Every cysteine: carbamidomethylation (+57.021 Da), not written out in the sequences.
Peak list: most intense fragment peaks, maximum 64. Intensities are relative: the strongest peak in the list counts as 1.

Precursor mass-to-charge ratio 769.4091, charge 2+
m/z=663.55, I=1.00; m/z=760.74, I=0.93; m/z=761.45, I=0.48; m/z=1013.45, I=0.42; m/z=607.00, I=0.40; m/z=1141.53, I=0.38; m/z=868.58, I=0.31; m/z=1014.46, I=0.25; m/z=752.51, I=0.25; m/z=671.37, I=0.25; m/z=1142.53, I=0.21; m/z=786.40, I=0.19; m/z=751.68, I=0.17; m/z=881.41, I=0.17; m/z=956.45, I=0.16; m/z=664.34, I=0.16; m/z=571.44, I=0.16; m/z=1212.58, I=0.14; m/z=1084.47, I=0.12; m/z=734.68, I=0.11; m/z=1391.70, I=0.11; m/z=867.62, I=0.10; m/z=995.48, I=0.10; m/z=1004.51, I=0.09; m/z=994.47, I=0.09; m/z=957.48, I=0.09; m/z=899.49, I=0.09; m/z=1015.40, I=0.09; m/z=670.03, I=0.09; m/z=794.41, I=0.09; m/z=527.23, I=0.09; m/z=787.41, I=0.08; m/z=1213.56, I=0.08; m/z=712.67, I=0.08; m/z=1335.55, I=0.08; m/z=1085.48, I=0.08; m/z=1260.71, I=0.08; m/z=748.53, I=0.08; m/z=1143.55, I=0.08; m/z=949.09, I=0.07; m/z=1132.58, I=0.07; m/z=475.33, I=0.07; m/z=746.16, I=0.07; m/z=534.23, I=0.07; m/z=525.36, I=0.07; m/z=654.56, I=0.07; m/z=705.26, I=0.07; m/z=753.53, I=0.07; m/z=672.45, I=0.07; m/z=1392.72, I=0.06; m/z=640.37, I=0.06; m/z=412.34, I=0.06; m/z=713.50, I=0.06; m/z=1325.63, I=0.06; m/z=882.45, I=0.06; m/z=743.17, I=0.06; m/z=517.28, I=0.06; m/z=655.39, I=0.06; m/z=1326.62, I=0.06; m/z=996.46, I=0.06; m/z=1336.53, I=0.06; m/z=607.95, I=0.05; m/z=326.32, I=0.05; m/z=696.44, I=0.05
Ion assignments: y4 at 534.23; y5 at 671.37; y6 at 786.40; y7 at 899.49; y8 at 956.45; y9 at 1013.45; y10 at 1084.47; y11 at 1141.53; y11^2 at 571.44; y12 at 1212.58; y12^2 at 607.00; y13 at 1325.63; y13^2 at 663.55; b3 at 326.32; b6 at 525.36; b9 at 752.51; b10 at 867.62; b11 at 1004.51; b12 at 1132.58; b13 at 1260.71; b14 at 1391.70; b14^2 at 696.44; y4-17 at 517.28; y7-18 at 881.41; y9-18 at 995.48; parent-18^2 at 760.74; y5 iso1 at 672.45; b9 iso1 at 753.53; y6 iso1 at 787.41; y8 iso1 at 957.48; y9 iso1 at 1014.46; y10 iso1 at 1085.48; y11 iso1 at 1142.53; y12 iso1 at 1213.56; y13 iso1 at 1326.62; b14 iso1 at 1392.72
Top hit: IVLAGAGGIDHQQMK (confident, 99%)
Modifications: none
Formula: C66H112N20O20S
Calculated mass: 1536.8082 Da
Precursor error: -3.0 ppm
Bond coverage: 13 of 14
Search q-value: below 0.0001
Neutral mass: 1536.804 Da
Order taken from the database: I1-V2

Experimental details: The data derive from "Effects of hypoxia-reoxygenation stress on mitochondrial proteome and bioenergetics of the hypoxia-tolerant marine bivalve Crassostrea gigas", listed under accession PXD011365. Species: Magallana gigas. Sample details: material: gill mitochondria; extract: phosphoprotein-enriched mitochondrial proteins. Proteolysis was carried out with trypsin. Expect fragment mass errors of up to 0.5 m/z.